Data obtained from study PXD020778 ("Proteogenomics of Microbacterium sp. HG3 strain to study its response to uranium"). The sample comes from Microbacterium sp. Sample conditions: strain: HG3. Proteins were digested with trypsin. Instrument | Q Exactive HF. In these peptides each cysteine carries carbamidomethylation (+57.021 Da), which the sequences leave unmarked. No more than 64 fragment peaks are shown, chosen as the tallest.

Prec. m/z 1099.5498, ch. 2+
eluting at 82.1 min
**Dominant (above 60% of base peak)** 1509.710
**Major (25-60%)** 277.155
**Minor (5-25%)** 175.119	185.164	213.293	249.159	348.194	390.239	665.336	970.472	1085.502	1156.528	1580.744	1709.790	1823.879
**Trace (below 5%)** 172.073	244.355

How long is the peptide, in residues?
21 residues in total.

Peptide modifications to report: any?
No modification to report.

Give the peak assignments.
- y15, 1509.710
- b2, 277.155
- y17, 1709.790
- y16, 1580.744
- b3, 390.239
- a2, 249.159
- y9, 970.472
- y11, 1156.528
- y1, 175.119
- y10, 1085.502
- y6, 665.336

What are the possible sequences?
#1 LYLVEAPANAADSFAGQAAYR [0.99]

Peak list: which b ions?
b2 and b3.

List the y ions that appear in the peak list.
y1, y6, y9, y10, y11, y15, y16 and y17.

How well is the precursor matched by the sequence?
That is an error of +2.1 ppm, since the calculated m/z is 1099.5475.